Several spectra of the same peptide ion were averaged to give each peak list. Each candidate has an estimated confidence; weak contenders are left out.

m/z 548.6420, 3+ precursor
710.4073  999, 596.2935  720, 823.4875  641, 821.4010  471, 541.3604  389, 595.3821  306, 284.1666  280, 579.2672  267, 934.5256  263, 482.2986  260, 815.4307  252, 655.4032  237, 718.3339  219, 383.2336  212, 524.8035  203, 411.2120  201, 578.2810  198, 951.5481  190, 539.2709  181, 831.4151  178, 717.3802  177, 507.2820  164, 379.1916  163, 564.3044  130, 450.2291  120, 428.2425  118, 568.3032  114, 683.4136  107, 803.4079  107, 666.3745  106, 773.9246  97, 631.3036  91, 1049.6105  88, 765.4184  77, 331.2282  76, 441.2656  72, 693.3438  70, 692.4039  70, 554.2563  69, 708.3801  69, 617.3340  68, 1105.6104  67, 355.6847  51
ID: PLAEQGPQLDLVVHK
Confidence: 99%
PTMs: none
Formula: C74H122N20O22
Monoisotopic mass: 1642.9043 Da
Bond coverage: 12 of 14
Order not shown by the fragments: A3-E4, H14-K15
Annotated peaks: y2 at 284.1666 | y3 at 383.2336 | y4 at 482.2986 | y5 at 595.3821 | y6 at 710.4073 | y7 at 823.4875 | y8 at 951.5481 | y9++ at 524.8035 | y10 at 1105.6104 | y11++ at 617.3340 | y13++ at 717.3802 | y14++ at 773.9246 | b4 at 411.2120 | b5 at 539.2709 | b6 at 596.2935 | b7 at 693.3438 | b8 at 821.4010 | y6-H2O at 692.4039 | y8-NH3 at 934.5256 | y13-H2O++ at 708.3801 | y14-NH3++ at 765.4184 | b6-H2O at 578.2810 | b6-NH3 at 579.2672 | a6 at 568.3032 | internal-LDLV at 441.2656 | internal-PQLDLV at 666.3745

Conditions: Taxonomy: Zea mays. Frag. method: CID.